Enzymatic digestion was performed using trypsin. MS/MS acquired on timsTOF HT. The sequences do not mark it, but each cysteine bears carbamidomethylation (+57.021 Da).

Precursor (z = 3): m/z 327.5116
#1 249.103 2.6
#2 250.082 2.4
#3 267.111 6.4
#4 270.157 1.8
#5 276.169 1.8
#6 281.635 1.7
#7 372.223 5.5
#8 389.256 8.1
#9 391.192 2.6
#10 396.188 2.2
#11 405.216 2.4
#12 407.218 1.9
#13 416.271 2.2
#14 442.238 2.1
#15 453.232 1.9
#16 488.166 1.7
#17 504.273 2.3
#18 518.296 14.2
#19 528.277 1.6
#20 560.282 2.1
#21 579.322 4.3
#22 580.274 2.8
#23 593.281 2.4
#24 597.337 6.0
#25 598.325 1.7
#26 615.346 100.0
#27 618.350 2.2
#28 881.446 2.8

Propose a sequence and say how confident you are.
1. VEHPELTR	confident

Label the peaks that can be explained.
mz,ion
615.346,y(5)
518.296,y(4)
389.256,y(3)
267.111,int. EH
597.337,y(5)-H2O
372.223,y(3)-NH3
881.446,y(7)
276.169,y(2)
598.325,y(5)-NH3

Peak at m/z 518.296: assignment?
The peak at m/z 518.296 belongs to y(4), i.e. the last 4 residues (ELTR), charge 1+.

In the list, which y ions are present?
y2, y3, y4, y5 and y7.